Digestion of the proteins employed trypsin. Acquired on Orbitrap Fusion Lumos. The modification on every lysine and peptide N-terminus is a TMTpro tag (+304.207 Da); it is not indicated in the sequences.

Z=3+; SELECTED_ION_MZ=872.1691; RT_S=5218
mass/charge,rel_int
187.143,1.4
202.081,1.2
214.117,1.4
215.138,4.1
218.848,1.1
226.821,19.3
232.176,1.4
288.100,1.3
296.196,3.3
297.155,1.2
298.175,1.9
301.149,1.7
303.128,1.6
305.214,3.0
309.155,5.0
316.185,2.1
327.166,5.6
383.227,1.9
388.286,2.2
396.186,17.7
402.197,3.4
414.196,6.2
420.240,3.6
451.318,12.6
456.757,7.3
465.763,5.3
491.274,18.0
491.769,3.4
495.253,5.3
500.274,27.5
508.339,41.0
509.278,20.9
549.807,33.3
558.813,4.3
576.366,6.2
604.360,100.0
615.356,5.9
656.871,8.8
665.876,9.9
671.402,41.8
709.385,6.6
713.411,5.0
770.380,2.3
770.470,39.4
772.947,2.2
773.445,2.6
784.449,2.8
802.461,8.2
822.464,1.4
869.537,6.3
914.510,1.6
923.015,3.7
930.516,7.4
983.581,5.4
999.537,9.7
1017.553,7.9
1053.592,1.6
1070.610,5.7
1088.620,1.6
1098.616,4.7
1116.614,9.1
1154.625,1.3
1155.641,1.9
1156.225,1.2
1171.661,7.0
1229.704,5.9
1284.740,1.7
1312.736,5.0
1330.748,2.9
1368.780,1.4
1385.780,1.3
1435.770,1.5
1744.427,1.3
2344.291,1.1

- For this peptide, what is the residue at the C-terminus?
  Residue: lysine (K).

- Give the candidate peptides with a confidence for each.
  DAIPTQSVLTITSNVVYGK (confident, 99%)

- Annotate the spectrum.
  451.32 (y1), 508.34 (y2), 671.40 (y3), 770.47 (y4), 869.54 (y5), 983.58 (y6), 1070.61 (y7), 1171.66 (y8), 1284.74 (y9), 1385.78 (y10), 420.24 (b1), 491.27 (b2), 604.36 (b3), 802.46 (b5), 930.52 (b6), 1017.55 (b7), 1116.61 (b8), 1229.70 (b9), 1330.75 (b10), 1053.59 (y7-NH3), 1154.63 (y8-NH3), 784.45 (b5-H2O), 999.54 (b7-H2O), 1098.62 (b8-H2O), 1312.74 (b10-H2O), 576.37 (a3), 1088.62 (a8), 187.14 (internal LT-CO), 202.08 (internal SN), 214.12 (internal NV), 215.14 (internal LT), 298.18 (internal TIT-H2O), 301.15 (internal SNV), 303.13 (internal TSN), 309.16 (internal PTQ-H2O), 316.19 (internal TIT), 327.17 (internal PTQ), 383.23 (internal AIPT), 402.20 (internal TSNV), 414.20 (internal PTQS), 305.21 (whole tag)

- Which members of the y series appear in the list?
  y1, y2, y3, y4, y5, y6, y7, y8, y9 and y10.

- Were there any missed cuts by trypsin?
  No site was missed.